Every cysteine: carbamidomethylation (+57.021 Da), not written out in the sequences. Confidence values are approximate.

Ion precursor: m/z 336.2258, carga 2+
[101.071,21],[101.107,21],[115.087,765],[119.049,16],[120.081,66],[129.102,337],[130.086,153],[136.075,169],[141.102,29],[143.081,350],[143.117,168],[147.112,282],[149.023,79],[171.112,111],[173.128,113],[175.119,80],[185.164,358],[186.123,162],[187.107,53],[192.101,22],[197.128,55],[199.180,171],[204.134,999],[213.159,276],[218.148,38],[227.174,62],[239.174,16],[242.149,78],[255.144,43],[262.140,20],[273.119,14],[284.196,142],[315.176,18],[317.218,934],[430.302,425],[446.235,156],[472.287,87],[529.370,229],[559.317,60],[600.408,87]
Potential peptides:
* AAVILGK - 45%
* AAVLIGK - 45%
* AAVLLGK - 10%
I/L variants: identical fragment masses.
Observed mass: 670.437 Da
Peak labels (top candidate): 101.107 is imm K, 115.087 is a2, 129.102 is y1-H2O, 130.086 is y1-NH3, 143.081 is b2, 143.117 is int AV-CO, 147.112 is y1, 171.112 is int AV, 185.164 is int VI-CO, 186.123 is y2-H2O, 187.107 is y2-NH3, 199.180 is int IL-CO, 204.134 is y2, 213.159 is int VI, 227.174 is int IL, 242.149 is b3, 284.196 is int AVI, 317.218 is y3, 430.302 is y4, 529.370 is y5, 600.408 is y6

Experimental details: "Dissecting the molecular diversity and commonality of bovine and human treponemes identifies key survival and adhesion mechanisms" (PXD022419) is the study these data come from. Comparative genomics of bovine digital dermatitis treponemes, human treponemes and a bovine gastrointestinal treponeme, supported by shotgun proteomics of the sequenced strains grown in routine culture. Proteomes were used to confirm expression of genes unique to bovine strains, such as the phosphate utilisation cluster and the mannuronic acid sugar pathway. Recorded for this sample: material: cell pellet. Protease: trypsin. MS instrument: Q Exactive.